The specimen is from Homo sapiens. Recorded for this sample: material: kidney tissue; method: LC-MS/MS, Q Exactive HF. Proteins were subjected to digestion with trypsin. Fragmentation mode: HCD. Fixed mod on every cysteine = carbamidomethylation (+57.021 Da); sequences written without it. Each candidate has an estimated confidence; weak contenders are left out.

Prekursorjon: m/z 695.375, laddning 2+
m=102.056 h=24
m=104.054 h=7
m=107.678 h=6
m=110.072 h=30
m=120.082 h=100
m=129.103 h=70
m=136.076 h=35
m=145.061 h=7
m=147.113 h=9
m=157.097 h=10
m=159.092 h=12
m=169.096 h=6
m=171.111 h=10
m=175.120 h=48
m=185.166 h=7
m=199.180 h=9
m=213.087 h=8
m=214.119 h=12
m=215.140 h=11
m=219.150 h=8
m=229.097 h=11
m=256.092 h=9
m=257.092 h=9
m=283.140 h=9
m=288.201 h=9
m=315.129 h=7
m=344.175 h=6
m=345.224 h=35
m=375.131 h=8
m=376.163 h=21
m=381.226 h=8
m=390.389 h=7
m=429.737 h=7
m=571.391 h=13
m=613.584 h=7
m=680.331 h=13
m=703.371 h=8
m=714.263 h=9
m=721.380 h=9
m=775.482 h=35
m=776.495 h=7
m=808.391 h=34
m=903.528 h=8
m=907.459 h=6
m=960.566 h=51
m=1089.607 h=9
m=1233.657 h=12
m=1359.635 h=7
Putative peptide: [Carbamyl]-IGSEGQGFLIAVR
P(correct): 99%
Could also be: none
Mods: carbamylation on the N-terminus | Molecular formula: C61H100N18O19 | Share of listed intensity explained: 56% | Cleavages seen: 8 of 12 | Organism: Homo sapiens | Order not shown by the fragments: G5-Q6, G7-F8, A11-V12
Fragment assignments: 102.056 imm E, 120.082 imm F, 129.103 a1, 145.061 internal GS, 157.097 b1, 171.111 internal AV, 175.120 y1, 214.119 b2, 283.140 b3-H2O, 315.129 internal EGQ, 345.224 y3, 571.391 y5, 775.482 y7, 960.566 y9, 1089.607 y10, 1233.657 y12